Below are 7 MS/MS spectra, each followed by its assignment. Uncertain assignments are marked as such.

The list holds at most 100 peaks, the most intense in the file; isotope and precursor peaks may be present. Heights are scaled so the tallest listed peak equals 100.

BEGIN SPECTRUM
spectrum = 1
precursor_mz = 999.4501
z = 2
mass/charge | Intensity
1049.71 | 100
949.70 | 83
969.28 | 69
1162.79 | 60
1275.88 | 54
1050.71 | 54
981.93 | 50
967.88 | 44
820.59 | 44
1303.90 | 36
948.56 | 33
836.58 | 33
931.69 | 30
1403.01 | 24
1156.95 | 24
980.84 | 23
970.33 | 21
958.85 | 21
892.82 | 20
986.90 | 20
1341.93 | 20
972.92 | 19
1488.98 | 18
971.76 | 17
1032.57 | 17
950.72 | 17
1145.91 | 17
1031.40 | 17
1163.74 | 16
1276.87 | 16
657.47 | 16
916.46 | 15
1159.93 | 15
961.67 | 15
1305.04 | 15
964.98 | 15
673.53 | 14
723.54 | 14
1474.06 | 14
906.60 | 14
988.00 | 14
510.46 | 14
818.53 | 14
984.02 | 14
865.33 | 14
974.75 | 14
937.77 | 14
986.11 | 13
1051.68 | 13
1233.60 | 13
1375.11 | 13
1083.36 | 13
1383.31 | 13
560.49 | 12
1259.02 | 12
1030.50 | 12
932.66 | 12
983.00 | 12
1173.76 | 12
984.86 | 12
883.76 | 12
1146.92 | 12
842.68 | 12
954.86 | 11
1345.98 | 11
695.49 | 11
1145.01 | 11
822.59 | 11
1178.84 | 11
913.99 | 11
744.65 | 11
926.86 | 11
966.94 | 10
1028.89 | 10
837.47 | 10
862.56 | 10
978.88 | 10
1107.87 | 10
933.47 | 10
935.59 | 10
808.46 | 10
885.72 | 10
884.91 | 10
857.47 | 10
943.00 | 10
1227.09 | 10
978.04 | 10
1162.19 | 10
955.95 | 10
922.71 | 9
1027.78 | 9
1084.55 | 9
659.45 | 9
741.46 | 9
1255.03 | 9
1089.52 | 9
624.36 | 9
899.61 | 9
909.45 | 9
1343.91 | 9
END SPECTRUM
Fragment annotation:
mz,ion
510.46,y4
657.47,y5 +F
820.59,y6 +Y
948.56,y7 +Q
1049.71,y8 +T
1162.79,y9 +L
1275.88,y10 +L
892.82,y14++
624.36,b5
723.54,b6 +V
836.58,b7 +L
949.70,b8 +L
1178.84,b10 +TQ
1341.93,b11 +Y
1488.98,b12 +F
818.53,b7-H2O
931.69,b8-H2O
695.49,a6
837.47,b7 iso1
932.66,b8-H2O iso1
950.72,b8 iso1
1163.74,y9 iso1
1276.87,y10 iso1
Best match: DVMDM(+31.99)VLLTQYFDTM(+15.99)K
Certainty: 50%
Close rivals: DVM(+31.99)DMVLLTQYFDTM(+15.99)K, 40%
These differ only in where the modification sits.
Measured neutral mass: 1996.886 Da

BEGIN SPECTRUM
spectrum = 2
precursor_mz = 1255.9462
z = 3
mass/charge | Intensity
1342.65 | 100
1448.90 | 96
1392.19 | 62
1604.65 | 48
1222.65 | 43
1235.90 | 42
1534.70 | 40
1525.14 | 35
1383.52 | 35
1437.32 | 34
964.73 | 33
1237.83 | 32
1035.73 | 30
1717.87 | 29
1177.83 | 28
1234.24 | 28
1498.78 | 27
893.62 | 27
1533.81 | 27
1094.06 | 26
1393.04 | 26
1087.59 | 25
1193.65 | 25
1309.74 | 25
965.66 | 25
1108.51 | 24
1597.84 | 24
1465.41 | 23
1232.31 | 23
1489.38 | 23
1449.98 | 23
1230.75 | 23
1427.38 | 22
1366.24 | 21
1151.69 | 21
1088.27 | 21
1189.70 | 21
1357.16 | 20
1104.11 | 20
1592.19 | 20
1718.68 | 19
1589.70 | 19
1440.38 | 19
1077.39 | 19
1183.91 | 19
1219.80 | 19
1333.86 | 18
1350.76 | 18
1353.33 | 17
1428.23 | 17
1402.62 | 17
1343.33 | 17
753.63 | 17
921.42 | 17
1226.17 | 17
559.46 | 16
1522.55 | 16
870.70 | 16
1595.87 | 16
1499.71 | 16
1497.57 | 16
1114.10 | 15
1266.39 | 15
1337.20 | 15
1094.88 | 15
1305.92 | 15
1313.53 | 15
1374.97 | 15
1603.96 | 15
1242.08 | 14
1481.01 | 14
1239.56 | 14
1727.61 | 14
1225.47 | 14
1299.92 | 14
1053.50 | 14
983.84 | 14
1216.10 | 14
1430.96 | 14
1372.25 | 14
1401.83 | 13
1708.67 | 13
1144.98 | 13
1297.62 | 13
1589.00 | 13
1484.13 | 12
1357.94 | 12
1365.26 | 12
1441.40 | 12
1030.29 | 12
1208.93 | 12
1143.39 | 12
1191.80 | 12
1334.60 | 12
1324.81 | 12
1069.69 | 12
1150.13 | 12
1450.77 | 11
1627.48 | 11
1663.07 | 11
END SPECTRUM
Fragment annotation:
mz,ion
559.46,y4
893.62,y7 +GNY
964.73,y8 +A
1035.73,y9 +A
1235.90,y11 +SI
1350.76,y12 +D
1342.65,y25++
1392.19,y26++ +V
1448.90,y27++ +I
870.70,b8
983.84,b9 +I
1088.27,b21++
1144.98,b22++ +L
1208.93,b23++ +Q
1266.39,b24++ +D
1309.74,b25++ +S
1401.83,b27++ +IA
1437.32,b28++ +A
1604.65,b31++ +GNY
1383.52,y26-H2O++
1525.14,y29-H2O++
753.63,b7-H2O
965.66,y8 iso1
Best match: SLLEEQAVIVGGSN(+0.98)HSHATQDLQDSIAAGNYPEWK
Certainty: 50%
Close rivals: SLLEEQAVIVGGSNHSHATQDLQ(+0.98)DSIAAGNYPEWK, 20%; SLLEEQAVIVGGSNHSHATQ(+0.98)DLQDSIAAGNYPEWK, 15%; none of these, 15%
These differ only in where the modification sits.
Measured neutral mass: 3764.817 Da

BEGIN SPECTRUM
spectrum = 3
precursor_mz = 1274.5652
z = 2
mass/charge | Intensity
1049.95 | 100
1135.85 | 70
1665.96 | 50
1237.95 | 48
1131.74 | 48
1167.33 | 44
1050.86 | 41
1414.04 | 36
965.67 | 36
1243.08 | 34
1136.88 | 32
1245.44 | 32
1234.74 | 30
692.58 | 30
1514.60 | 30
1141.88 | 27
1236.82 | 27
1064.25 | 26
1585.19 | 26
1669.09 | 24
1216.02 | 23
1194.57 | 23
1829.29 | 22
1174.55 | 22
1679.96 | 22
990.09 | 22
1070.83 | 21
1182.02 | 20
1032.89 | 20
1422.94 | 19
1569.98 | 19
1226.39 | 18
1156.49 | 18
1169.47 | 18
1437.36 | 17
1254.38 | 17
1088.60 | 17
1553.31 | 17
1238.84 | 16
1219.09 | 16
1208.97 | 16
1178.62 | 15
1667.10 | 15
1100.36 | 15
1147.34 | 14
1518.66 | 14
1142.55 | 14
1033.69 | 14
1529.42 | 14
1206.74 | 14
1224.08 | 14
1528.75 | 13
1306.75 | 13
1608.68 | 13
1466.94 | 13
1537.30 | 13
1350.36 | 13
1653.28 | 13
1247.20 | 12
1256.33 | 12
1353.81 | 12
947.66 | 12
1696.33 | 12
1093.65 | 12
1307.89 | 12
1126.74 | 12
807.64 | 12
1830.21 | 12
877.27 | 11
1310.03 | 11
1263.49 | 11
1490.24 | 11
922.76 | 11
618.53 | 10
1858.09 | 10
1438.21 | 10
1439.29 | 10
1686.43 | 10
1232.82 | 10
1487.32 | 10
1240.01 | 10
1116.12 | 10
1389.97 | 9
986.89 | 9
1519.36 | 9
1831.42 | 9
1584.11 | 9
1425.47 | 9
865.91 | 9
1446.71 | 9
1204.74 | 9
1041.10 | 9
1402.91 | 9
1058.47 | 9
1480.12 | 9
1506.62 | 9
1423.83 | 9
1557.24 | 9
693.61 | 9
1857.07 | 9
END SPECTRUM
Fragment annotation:
mz,ion
692.58,y6
807.64,y7 +D
965.67,y9 +SA
1135.85,y11 +GL
1206.74,y12 +A
1307.89,y13 +T
1422.94,y14 +D
1665.96,y16 +GW
1049.95,y20++
1126.74,b10
1857.07,b18
947.66,y9-H2O
693.61,y6 iso1
1136.88,y11 iso1
1423.83,y14 iso1
1667.10,y16 iso1
1858.09,b18 iso1
Best match: TGEYPGDYGWDTAGLSADPETFAK
Certainty: 99%
Error: +3.2 ppm
Measured neutral mass: 2547.116 Da

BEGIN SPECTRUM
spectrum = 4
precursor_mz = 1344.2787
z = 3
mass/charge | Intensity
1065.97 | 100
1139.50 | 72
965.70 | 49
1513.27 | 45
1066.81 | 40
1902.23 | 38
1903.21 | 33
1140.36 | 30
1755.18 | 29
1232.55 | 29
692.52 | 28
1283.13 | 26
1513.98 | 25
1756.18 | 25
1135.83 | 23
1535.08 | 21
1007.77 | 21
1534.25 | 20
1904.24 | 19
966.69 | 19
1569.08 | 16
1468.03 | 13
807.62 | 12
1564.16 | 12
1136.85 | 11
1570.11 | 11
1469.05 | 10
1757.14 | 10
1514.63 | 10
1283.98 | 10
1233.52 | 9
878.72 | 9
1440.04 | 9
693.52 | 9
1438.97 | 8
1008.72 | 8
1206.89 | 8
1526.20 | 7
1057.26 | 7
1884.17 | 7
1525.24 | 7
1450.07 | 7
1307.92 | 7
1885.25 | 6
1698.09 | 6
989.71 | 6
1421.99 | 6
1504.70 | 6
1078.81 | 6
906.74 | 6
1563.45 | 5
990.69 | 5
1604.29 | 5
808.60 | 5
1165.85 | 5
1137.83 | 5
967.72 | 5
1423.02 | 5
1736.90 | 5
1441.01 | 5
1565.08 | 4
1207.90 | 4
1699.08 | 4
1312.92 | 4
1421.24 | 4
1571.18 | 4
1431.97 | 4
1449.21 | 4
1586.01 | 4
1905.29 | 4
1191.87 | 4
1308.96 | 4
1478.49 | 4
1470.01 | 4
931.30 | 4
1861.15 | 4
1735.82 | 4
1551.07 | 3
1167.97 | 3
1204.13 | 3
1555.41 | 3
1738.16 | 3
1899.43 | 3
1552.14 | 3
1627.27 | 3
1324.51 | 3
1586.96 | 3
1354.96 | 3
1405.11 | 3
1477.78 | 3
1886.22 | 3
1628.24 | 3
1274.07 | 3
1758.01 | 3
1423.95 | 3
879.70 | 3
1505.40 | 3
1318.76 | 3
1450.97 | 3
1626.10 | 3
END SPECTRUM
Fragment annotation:
mz,ion
692.52,y6
807.62,y7 +D
878.72,y8 +A
965.70,y9 +S
1078.81,y10 +L
1135.83,y11 +G
1206.89,y12 +A
1307.92,y13 +T
1698.09,y16 +GW(+31.99)D
1861.15,y17 +Y
1139.50,y21++
1563.45,y29++
906.74,b8
1007.77,b9 +T
1191.87,b11 +PS
1354.96,b12 +Y
1468.03,b13 +L
1569.08,b14 +T
1626.10,b15 +G
1755.18,b16 +E
1902.23,b17 +F
1167.97,b21++
989.71,b9-H2O
1551.07,b14-H2O
1884.17,b17-H2O
1440.04,b26-H2O++ or a13
693.52,y6 iso1
808.60,y7 iso1
879.70,y8 iso1
966.69,y9 iso1
1008.72,b9 iso1
1136.85,y11 iso1
1207.90,y12 iso1
1308.96,y13 iso1
1469.05,b13 iso1
1552.14,b14-H2O iso1
1570.11,b14 iso1
1699.08,y16 iso1
1756.18,b16 iso1
1885.25,b17-H2O iso1
1903.21,b17 iso1
Best match: FLGPFSEQTPSYLTGEFPGDYGW(+31.99)DTAGLSADPETFAK
Certainty: 85%
Close rivals: none of these, 15%
Error: +0.8 ppm
Measured neutral mass: 4029.814 Da

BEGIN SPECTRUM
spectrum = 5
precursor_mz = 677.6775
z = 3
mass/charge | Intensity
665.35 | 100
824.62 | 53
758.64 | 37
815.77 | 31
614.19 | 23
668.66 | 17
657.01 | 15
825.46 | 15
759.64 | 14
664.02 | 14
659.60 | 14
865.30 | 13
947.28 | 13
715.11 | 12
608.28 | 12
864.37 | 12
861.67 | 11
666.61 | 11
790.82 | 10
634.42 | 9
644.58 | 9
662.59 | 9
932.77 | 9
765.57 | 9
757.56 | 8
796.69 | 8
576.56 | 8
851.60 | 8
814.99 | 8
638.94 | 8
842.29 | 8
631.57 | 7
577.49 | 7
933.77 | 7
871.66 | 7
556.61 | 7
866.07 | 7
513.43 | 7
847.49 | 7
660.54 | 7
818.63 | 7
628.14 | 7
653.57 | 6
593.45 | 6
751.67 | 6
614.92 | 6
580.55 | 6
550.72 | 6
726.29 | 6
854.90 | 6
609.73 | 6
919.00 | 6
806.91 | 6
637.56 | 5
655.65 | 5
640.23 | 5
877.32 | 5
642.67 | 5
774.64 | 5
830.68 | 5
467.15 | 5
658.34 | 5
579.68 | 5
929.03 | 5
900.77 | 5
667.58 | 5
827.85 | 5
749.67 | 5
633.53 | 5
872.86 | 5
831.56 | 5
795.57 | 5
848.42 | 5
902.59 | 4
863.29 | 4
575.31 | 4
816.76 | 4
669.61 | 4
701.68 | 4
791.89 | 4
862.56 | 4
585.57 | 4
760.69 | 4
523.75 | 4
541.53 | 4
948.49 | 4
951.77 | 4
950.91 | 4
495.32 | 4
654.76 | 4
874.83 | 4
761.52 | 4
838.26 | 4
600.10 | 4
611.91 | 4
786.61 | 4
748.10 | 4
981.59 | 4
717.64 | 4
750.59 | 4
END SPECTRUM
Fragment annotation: nothing assigned
Best match: no confident match
Measured neutral mass: 2030.011 Da

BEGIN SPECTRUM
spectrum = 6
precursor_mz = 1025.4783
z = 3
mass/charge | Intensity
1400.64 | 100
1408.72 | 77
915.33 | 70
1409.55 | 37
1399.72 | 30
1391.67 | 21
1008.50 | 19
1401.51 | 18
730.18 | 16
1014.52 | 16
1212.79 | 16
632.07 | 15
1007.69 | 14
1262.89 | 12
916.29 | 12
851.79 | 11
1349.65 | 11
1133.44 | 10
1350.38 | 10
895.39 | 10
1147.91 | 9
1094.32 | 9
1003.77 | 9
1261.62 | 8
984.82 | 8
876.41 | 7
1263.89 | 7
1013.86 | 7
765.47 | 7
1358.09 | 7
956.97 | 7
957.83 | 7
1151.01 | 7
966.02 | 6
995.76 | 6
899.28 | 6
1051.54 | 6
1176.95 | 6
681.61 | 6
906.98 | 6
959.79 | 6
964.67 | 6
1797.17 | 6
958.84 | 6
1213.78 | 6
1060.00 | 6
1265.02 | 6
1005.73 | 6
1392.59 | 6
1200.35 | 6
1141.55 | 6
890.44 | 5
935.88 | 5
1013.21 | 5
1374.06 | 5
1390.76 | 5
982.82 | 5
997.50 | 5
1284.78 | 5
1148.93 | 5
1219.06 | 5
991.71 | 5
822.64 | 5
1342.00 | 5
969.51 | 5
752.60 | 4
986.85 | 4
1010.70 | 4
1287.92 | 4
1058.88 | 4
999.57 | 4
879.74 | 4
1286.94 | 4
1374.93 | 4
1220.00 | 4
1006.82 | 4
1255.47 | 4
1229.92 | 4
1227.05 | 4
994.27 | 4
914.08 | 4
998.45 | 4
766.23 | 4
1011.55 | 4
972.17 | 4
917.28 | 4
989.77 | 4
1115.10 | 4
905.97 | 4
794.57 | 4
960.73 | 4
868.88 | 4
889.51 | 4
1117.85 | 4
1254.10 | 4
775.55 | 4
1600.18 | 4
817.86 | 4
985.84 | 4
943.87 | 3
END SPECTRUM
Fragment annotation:
mz,ion
632.07,b12++
730.18,b14++ +PV
915.33,b18++
Best match: GPLENLSDHLADPVANNAW(+31.99)AYATNFTPGS
Certainty: 30%
Close rivals: none of these, 70%
Measured neutral mass: 3073.413 Da

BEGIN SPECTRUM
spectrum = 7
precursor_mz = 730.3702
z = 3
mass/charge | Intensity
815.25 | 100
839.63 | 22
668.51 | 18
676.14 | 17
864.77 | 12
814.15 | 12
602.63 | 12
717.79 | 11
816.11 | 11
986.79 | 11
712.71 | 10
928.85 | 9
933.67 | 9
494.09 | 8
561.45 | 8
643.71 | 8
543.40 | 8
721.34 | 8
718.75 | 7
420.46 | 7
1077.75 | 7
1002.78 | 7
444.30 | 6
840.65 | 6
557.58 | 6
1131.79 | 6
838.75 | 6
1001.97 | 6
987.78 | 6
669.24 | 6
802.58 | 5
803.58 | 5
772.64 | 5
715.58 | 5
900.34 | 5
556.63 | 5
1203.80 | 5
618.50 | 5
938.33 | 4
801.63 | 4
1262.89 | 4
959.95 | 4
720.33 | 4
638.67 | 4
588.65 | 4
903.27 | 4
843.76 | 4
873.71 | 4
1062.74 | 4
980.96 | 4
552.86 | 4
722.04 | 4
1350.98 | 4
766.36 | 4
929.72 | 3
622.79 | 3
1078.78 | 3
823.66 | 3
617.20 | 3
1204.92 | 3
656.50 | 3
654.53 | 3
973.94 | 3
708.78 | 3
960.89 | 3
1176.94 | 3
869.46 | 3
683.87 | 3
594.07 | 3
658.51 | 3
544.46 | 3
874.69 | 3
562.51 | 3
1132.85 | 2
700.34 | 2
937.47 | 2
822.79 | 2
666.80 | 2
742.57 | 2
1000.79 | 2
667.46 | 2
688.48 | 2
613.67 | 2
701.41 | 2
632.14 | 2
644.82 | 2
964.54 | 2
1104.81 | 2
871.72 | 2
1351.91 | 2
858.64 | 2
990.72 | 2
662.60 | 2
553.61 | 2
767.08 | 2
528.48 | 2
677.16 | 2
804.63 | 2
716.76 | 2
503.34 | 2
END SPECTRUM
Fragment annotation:
mz,ion
839.63,y7
986.79,y8 +F
494.09,y8++
602.63,b11++
676.14,b12++ +F
712.71,y12-H2O++ or y12-NH3++
840.65,y7 iso1
987.78,y8 iso1
Best match: AAQDQPHENLVFPEEVLPR
Certainty: 98%
Error: -1.1 ppm
Measured neutral mass: 2188.089 Da

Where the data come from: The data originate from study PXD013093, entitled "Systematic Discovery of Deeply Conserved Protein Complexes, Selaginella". The sample comes from Selaginella moellendorffii. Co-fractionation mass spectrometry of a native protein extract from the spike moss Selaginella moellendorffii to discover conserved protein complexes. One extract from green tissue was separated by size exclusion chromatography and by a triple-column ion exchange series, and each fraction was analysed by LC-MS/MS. The peptides result from digestion with trypsin. Mass spectrometer used: Orbitrap Fusion Lumos. MS2 resolution: low (0.5 m/z tolerance).